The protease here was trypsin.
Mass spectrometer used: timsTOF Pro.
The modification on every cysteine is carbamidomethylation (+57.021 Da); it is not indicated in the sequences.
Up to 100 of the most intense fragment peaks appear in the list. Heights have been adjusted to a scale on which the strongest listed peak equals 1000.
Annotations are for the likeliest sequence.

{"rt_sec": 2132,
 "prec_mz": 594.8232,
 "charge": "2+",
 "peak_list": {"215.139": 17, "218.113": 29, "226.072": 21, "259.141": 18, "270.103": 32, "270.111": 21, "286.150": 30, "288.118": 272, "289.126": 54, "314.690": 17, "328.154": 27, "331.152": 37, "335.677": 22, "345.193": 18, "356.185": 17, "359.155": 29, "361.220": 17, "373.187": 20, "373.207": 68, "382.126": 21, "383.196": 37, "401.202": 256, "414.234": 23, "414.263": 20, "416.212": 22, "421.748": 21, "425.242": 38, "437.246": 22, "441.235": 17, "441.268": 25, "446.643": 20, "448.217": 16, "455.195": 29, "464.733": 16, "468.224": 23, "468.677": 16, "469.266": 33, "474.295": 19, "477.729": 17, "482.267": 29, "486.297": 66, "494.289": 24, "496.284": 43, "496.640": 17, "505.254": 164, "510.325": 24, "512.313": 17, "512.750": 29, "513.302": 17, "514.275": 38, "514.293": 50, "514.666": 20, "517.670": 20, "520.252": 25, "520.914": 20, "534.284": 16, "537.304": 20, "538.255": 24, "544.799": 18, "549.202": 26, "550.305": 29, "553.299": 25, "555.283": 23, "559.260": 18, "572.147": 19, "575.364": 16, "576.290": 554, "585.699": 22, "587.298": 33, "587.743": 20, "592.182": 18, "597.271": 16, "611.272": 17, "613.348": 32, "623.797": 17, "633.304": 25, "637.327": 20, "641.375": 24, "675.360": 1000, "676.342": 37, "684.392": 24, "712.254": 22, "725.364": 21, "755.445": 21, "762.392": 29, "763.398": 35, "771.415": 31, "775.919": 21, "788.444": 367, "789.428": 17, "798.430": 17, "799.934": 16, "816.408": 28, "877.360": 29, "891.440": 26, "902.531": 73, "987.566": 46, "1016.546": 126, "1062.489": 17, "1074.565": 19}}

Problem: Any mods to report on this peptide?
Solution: No, there is none to report.

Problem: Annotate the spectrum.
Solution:
y4: 505.25
y5: 576.29
y6: 675.36
y7: 788.44
y9: 1016.55
b3: 288.12
b4: 401.20
b7: 684.39
y5-NH3: 559.26
y7-NH3: 771.42
b3-H2O: 270.11
b4-H2O: 383.20
a4: 373.21
int(DLIV): 441.27

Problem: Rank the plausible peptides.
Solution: TADLIVAQMAR
Estimated confidence: 99%